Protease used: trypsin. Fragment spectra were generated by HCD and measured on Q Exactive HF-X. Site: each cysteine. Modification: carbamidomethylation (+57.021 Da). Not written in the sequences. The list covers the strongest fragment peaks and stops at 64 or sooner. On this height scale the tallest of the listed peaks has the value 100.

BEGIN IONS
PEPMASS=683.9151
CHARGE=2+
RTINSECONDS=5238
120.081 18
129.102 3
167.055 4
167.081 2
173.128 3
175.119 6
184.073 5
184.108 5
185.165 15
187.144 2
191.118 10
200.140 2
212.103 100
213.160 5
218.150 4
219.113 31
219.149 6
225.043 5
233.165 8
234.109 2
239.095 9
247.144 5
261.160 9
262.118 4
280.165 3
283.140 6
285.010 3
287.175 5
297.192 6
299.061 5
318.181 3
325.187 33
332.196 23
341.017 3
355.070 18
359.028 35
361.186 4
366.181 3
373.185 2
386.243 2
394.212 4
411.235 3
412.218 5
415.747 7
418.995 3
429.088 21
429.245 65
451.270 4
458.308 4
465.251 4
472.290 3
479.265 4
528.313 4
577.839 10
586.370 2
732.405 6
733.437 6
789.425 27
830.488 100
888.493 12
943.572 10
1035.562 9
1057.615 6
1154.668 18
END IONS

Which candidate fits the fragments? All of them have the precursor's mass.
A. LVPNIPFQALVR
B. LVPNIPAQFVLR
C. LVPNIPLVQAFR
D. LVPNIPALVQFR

(A)
b and y ions with a match: 12 for A, 10 for B, 10 for C and 10 for D.

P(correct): 0.99
Matched peaks:
ion	m/z
y7	830.488
int(PNI)	325.187
imm. F	120.081
y10	1154.668
a2	185.165
y10++	577.839
y8	943.572
y7++	415.747
y9	1057.615
y1	175.119
y6	733.437
b2	213.160
y4	458.308
y8++	472.290
y5	586.370
int(PFQ)	373.185
Probably mixed in: FAIFVGGFVPNAK (2+, m/z 683.88): y2 218.150, b2 219.113, b3 332.196, y4 429.245, b4 479.265, y5 528.313, y7 732.405, y8 789.425, y9 888.493, b10 1035.562